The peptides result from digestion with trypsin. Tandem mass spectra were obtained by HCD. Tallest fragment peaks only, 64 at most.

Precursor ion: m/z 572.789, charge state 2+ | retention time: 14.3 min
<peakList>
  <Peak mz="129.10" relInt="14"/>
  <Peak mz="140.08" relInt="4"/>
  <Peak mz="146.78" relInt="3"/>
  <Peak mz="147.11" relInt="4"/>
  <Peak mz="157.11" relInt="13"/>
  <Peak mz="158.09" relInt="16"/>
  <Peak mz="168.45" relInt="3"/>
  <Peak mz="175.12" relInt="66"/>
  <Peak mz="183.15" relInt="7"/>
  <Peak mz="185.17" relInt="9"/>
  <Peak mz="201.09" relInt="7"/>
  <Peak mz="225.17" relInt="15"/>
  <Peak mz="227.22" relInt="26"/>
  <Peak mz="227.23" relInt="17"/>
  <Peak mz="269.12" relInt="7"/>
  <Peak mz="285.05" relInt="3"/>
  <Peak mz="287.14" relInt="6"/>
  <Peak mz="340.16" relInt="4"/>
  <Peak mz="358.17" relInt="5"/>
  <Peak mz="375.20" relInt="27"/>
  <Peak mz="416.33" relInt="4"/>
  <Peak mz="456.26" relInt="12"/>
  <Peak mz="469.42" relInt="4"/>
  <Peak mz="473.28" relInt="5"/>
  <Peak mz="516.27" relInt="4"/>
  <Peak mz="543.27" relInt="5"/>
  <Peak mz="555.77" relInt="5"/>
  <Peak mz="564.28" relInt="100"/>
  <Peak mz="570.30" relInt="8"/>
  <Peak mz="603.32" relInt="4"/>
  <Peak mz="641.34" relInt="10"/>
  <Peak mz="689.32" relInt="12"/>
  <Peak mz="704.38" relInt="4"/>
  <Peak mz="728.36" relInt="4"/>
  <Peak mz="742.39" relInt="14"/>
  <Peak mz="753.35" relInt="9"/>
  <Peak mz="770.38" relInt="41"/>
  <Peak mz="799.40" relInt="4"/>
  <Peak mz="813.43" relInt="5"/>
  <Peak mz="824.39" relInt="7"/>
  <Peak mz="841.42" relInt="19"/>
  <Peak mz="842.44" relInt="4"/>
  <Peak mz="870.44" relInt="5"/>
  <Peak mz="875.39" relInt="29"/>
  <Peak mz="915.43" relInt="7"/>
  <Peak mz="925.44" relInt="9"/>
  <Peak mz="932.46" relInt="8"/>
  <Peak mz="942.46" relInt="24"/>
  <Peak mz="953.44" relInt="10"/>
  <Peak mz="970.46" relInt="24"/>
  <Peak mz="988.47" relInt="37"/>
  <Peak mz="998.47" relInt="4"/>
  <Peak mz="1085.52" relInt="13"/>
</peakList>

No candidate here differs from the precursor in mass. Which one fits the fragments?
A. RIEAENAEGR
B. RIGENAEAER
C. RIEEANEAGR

Choice B, RIGENAEAER.

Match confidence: 99%
Fragment matches:
564.28	precursor-17^2
175.12	y1
770.38	b7
988.47	y9
875.39	y8
375.20	y3
942.46	a9
970.46	b9
841.42	b8
158.09	y1-17
742.39	a7
157.11	y1-18
456.26	b4
689.32	y6
953.44	b9-17
641.34	b6
753.35	b7-17
570.30	b5
201.09	int. AE
824.39	b8-17
287.14	y2-17
358.17	y3-17
813.43	a8